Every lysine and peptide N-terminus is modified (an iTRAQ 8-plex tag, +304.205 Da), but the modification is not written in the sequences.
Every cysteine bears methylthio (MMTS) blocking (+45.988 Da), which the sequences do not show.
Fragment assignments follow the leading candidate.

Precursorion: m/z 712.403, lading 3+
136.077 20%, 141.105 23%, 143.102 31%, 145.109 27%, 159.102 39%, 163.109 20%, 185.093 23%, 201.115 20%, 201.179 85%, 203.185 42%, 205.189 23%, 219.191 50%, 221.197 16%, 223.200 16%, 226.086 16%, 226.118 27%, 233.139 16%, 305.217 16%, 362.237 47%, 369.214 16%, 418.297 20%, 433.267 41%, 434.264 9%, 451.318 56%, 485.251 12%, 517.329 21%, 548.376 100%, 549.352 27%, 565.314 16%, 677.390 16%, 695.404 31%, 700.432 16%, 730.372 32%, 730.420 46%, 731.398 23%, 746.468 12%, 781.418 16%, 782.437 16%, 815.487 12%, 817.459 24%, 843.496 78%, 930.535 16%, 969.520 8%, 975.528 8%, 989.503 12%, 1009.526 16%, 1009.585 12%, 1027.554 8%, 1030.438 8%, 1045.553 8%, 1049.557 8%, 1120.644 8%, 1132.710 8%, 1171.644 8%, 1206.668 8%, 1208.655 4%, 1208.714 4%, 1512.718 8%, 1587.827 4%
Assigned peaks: {"y1 +K": 451.318, "y2 +P": 548.376, "y3 +M(+15.99)": 695.404, "y4 +S": 782.437, "y6 +NL": 1009.585, "b1 +G": 362.237, "b6": 843.496, "b8 +PS": 1027.554, "b13": 1587.827, "a6": 815.487}
Peptide call: GPGVDLPSVNLSM(+15.99)PK
P(correct): 0.99
Lower-ranked matches: -
PTMs: oxidation on M13; Chemical formula: C80[13C]14H159N23[15N]2O28S; Calculated mass: 2134.1917 Da; Cleavages seen: 8 of 14; From protein: Neuroblast differentiation-associated protein AHNAK (AHNAK, Q09666); Precursor neutral mass: 2134.187 Da

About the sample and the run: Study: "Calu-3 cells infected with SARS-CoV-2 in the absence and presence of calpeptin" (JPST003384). The sample was obtained from Homo sapiens. Sample details: strain: Calu-3; material: cells. The enzyme used for digestion was trypsin. Acquisition instrument: TripleTOF 5600.